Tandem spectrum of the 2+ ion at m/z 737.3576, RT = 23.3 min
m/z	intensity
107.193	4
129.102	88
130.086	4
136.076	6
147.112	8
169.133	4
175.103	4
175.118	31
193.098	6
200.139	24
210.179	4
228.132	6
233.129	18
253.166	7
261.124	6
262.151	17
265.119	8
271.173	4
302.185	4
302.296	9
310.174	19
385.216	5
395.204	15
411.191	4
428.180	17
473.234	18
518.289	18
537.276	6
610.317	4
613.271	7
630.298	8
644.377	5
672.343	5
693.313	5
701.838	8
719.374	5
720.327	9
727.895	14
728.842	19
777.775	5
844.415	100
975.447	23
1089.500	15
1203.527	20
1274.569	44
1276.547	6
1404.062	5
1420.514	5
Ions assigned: y1 (175.118) | y4 (518.289) | y7 (844.415) | y8 (975.447) | y9 (1089.500) | y10 (1203.527) | y11 (1274.569) | y12^2+ (701.838) | b2 (200.139) | b3 (271.173) | b4 (385.216) | b6 (630.298) | y12-17^2+ (693.313) | b3-18 (253.166) | b6-17 (613.271) | parent-17^2+ (728.842)
Match: AKANNMPNDTIER (prob. 99%)
Modifications: none
Elemental formula: C59H100N20O22S
Explained intensity: 50%
Backbone bonds with an ion: 8 of 12
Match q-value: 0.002
Measured neutral mass: 1472.701 Da

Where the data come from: The peptides come from proteins digested with trypsin.